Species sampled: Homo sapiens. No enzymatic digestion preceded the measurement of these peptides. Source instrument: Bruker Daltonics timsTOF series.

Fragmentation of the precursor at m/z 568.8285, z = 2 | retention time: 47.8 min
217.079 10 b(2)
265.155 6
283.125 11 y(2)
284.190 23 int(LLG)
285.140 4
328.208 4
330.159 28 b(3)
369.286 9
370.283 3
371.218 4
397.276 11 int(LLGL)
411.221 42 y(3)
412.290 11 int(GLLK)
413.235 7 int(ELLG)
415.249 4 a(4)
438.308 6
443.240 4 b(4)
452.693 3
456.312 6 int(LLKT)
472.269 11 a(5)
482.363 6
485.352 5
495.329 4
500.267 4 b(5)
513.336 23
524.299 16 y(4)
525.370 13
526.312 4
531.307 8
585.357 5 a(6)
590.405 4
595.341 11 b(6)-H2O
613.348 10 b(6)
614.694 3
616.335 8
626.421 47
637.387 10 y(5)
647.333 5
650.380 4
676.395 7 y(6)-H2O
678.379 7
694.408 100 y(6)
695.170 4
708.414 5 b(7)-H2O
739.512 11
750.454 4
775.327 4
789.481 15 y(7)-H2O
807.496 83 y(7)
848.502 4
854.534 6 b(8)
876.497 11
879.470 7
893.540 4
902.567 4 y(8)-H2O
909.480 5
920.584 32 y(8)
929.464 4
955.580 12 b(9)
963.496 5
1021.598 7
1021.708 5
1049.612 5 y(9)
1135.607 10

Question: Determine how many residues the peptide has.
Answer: Number of residues: 10.

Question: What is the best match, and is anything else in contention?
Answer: SELLGLLKTY (almost certain, 99%)